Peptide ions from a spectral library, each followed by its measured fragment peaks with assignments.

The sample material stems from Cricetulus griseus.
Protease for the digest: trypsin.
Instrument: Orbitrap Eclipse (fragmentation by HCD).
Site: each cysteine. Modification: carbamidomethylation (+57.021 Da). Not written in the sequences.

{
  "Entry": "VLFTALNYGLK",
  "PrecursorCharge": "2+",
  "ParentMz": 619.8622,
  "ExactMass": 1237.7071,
  "mz_array": [120.081, 129.102, 130.086, 136.076, 141.102, 143.118, 147.113, 169.097, 171.113, 173.129, 175.119, 183.149, 185.165, 199.181, 201.124, 211.144, 213.160, 216.098, 221.129, 227.176, 231.113, 233.165, 244.166, 249.124, 253.130, 259.108, 260.197, 261.160, 277.119, 302.150, 315.207, 316.165, 317.219, 357.250, 360.229, 388.151, 406.162, 470.334, 480.282, 504.780, 513.786, 561.322, 594.326, 598.394, 665.372, 666.372, 685.425, 707.409, 778.447, 821.453, 825.409, 832.494, 879.494, 889.478, 911.437, 912.440, 925.446, 943.527, 961.536, 1008.552, 1011.510, 1026.562, 1067.608, 1139.650],
  "intensity_array": [538, 146, 60, 81, 38, 119, 151, 73, 74, 40, 54, 53, 759, 89, 73, 56, 511, 39, 112, 84, 419, 68, 119, 476, 43, 217, 63, 45, 159, 49, 38, 37, 62, 503, 56, 140, 37, 154, 105, 86, 53, 81, 164, 66, 56, 65, 352, 266, 518, 41, 40, 286, 630, 38, 45, 111, 37, 41, 200, 101, 80, 1000, 68, 70],
  "ann": ["immonium F", "y1-H2O", "y1-NH3", "immonium Y", "", "GL-CO internal", "y1", "", "GL internal", "", "", "", "a2", "", "", "", "b2", "", "FT-CO internal", "", "FT-H2O internal", "LF-CO internal", "", "FT internal", "", "", "y2", "LF internal", "", "", "", "", "y3", "", "b3", "", "", "", "y4", "y9-H2O²⁺", "y9²⁺", "y10-H2O²⁺", "y5", "", "", "", "", "y6", "y7", "", "", "", "y8", "", "", "", "", "", "", "y9-H2O", "", "y9", "", "y10"]
}
Conf.: 99%

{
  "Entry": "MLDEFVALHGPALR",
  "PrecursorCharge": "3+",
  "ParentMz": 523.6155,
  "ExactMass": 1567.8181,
  "mz_array": [147.113, 155.118, 159.092, 172.116, 175.119, 177.103, 183.077, 183.113, 200.140, 201.124, 215.140, 217.138, 228.135, 229.119, 245.078, 245.132, 260.125, 260.198, 262.152, 270.109, 288.120, 325.691, 341.183, 369.178, 375.236, 387.189, 392.147, 417.752, 456.295, 467.286, 474.304, 486.257, 491.215, 504.268, 506.277, 513.316, 514.792, 538.264, 540.822, 561.338, 562.253, 588.418, 596.338, 605.343, 617.353, 637.333, 650.375, 654.350, 660.406, 662.856, 702.441, 703.445, 719.399, 759.474, 763.459, 803.432, 817.469, 818.472, 834.497, 841.422, 846.507, 931.556, 933.565, 941.540],
  "intensity_array": [53, 33, 41, 121, 56, 47, 89, 67, 354, 57, 41, 435, 92, 41, 89, 72, 44, 38, 54, 385, 118, 77, 54, 346, 90, 131, 95, 71, 55, 71, 79, 52, 43, 47, 83, 249, 47, 46, 104, 484, 56, 34, 33, 72, 44, 51, 264, 46, 1000, 385, 34, 95, 158, 198, 121, 48, 146, 538, 222, 62, 135, 41, 67, 156],
  "ann": ["", "", "", "", "y1", "", "", "", "", "", "", "a2", "", "", "", "b2", "", "", "", "", "", "y6²⁺", "", "", "", "", "DEF internal", "y8²⁺", "y4", "y9²⁺", "", "", "DEFV internal", "", "", "y5", "", "", "y10²⁺", "", "", "", "y11-H2O²⁺", "y11²⁺", "", "", "y6", "y12-NH3²⁺", "", "y12²⁺", "", "", "y13²⁺", "", "y7", "", "y8-NH3", "", "y8", "", "", "", "y9", ""]
}
Conf.: 99%

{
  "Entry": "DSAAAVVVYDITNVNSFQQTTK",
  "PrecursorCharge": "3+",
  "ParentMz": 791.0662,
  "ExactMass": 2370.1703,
  "mz_array": [171.149, 173.129, 175.119, 181.624, 185.056, 185.092, 199.144, 200.139, 201.087, 201.123, 203.066, 214.119, 215.139, 233.165, 234.124, 242.150, 248.161, 256.093, 262.119, 270.181, 274.104, 279.098, 314.135, 316.151, 341.219, 345.141, 349.209, 378.166, 398.169, 416.178, 477.234, 477.268, 497.236, 515.247, 588.302, 605.327, 614.316, 645.409, 646.413, 706.340, 713.381, 752.394, 821.403, 824.926, 839.426, 903.960, 907.964, 935.471, 936.448, 952.450, 953.470, 974.569, 1005.896, 1043.025, 1052.538, 1054.964, 1080.508, 1166.581, 1250.609, 1267.628, 1380.714, 1478.712, 1495.741, 1658.805],
  "intensity_array": [72, 93, 163, 200, 150, 114, 122, 88, 74, 122, 113, 75, 86, 82, 157, 80, 100, 359, 86, 87, 310, 69, 73, 74, 81, 339, 141, 118, 167, 489, 115, 116, 128, 435, 69, 195, 313, 130, 213, 77, 145, 112, 108, 101, 309, 96, 85, 158, 144, 145, 1000, 70, 80, 97, 294, 263, 99, 335, 157, 443, 81, 80, 139, 121],
  "ann": ["VV-CO internal", "", "", "", "b2-H2O", "", "VV internal", "", "", "", "b2", "NV internal", "IT internal", "", "", "AAV internal", "y2", "b3-H2O", "", "AVV internal", "b3", "YD internal", "", "", "AAVV internal", "b4", "y3", "VYD internal", "b5-H2O", "b5", "y8²⁺", "y4", "b6-H2O", "b6", "y5-NH3", "y5", "b7", "", "", "", "b8", "y6", "", "", "y7", "", "", "", "y8-NH3", "", "y8", "", "", "", "y9", "", "", "y10", "y11-NH3", "y11", "y12", "y13-NH3", "y13", "y14"]
}
Conf.: 99%